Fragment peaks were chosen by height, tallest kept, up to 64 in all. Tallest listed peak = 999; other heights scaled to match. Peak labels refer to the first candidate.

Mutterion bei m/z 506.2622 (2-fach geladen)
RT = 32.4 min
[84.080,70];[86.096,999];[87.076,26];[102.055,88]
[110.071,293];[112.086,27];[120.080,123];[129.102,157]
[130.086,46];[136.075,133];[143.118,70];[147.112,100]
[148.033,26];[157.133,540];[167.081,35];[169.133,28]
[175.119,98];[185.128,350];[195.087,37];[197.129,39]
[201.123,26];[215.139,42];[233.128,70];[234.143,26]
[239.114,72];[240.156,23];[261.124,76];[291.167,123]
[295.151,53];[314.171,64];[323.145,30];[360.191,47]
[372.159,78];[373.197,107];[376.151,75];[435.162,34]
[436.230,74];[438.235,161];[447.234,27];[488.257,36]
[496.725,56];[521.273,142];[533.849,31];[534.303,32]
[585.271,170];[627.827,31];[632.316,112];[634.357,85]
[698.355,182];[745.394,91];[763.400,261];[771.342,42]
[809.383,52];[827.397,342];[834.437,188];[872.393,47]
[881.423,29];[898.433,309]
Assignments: 147.11 [y1 +K], 234.14 [y2 +S], 291.17 [y3 +G], 438.24 [y4 +F], 585.27 [y5 +M[Oxidation]], 698.36 [y6 +I], 827.40 [y7 +E], 898.43 [y8 +A], 185.13 [b2 +LA], 314.17 [b3 +E], 129.10 [y1-H2O], 130.09 [y1-NH3], 521.27 [y5-CH4SO], 634.36 [y6-CH4SO], 763.40 [y7-CH4SO], 809.38 [y7-H2O], 834.44 [y8-CH4SO], 157.13 [a2], 84.08 [immonium K-NH3], 86.10 [immonium L/I], 102.06 [immonium E], 120.08 [immonium F]
Candidate: LAEIM[Oxidation]FGSK
Estimated probability: 99%
Could also be: nothing close
Modified residues: oxidation on M5 | Elemental formula: C45H74N10O14S | Matched intensity: 68% | Backbone bonds with an ion: 8 of 8 | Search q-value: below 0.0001

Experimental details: Organism(s): Prevotella intermedia ATCC 25611 = DSM 20706. The sample: strain: ATCC 25611; medium: brain-heart infusion and tryptic soy broth with hemin, vitamin K and cysteine; time: 24 h growth. Protease used: trypsin. Spectra were acquired on Orbitrap Fusion Lumos.